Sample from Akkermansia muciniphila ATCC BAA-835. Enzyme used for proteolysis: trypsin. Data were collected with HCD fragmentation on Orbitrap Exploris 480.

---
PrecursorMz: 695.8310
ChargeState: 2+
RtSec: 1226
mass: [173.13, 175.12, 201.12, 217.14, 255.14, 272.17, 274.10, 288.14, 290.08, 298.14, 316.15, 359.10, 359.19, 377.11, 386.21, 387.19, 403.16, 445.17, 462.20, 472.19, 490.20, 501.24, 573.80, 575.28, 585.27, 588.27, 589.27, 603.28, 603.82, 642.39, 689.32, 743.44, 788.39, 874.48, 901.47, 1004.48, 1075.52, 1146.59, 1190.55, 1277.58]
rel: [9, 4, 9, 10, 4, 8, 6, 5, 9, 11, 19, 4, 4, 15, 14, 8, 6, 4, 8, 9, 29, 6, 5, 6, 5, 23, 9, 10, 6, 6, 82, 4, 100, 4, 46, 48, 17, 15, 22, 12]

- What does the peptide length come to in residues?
  It has 13 residues.

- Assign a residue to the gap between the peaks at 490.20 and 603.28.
  The gap amounts to 113.08; the matching residue is leucine or isoleucine (L/I) at residue mass 113.08.

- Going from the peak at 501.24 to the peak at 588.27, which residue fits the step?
  The spacing of 87.03 matches serine (S), whose residue mass is 87.03.

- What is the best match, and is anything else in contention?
  * LSDACIVTSDNPR (probable)

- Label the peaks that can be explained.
  173.13 -> a2+; 175.12 -> y1+; 201.12 -> b2+; 255.14 -> y2-NH3+; 272.17 -> y2+; 274.10 -> internal SDA; 288.14 -> internal ACI; 290.08 -> internal DAC; 298.14 -> b3-H2O+; 316.15 -> b3+; 359.19 -> a4+; 377.11 -> internal SDAC; 386.21 -> y3+; 387.19 -> b4+; 403.16 -> internal DACI; 462.20 -> a5+; 472.19 -> b5-H2O+; 490.20 -> b5+; 501.24 -> y4+; 575.28 -> a6+; 585.27 -> b6-H2O+; 588.27 -> y5+; 603.28 -> b6+; 689.32 -> y6+; 788.39 -> y7+; 901.47 -> y8+; 1004.48 -> y9+; 1075.52 -> y10+; 1190.55 -> y11+; 1277.58 -> y12+

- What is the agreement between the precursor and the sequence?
  The computed m/z is 695.8352; the error is therefore -6.0 ppm.